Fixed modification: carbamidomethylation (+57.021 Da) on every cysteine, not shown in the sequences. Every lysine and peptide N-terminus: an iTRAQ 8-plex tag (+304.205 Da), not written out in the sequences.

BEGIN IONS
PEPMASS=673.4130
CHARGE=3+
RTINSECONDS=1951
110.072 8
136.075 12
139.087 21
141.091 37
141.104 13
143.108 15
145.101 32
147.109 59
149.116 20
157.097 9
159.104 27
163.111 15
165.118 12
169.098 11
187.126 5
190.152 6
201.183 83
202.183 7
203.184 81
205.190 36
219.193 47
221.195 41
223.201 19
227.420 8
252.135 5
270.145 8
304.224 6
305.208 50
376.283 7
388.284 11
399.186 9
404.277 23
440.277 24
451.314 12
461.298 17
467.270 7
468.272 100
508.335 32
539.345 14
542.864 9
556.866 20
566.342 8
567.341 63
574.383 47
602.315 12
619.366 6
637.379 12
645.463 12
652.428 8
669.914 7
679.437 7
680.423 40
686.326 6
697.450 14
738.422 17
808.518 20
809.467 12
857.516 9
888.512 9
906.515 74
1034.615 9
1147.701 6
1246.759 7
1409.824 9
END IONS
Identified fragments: {"b1": 468.272, "y6": 906.515, "b2": 567.341, "cleaved tag": 305.208, "b3": 680.423, "y2": 508.335, "a1": 440.277, "b4²⁺": 556.866, "y4": 738.422, "a2": 539.345, "y3": 637.379, "y1": 451.314, "y5": 809.467, "immonium Y": 136.075, "PATE internal": 399.186, "y6-H2O": 888.512, "PAT internal": 270.145, "a3": 652.428, "y7²⁺": 669.914, "y3-H2O": 619.366, "PAT-H2O internal": 252.135}
Sequence: YVLKPATEGK
Reliability: 0.99
Elemental formula: C72[13C]21H156N21[15N]3O24
Calculated mass: 2017.2340 Da
Intensity explained: 38%
Protein: ATPase family AAA domain containing 3A (ATAD3A, A0A452FCC0)
Observed mass: 2017.217 Da

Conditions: The specimen is from Capra hircus. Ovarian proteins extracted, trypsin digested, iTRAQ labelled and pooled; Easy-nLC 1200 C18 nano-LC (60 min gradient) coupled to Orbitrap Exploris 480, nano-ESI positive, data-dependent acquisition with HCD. Experimental condition: strain: Anhui white goat; material: ovary; itraq mix: prepubertal and pubertal ovaries. Cleaved with trypsin.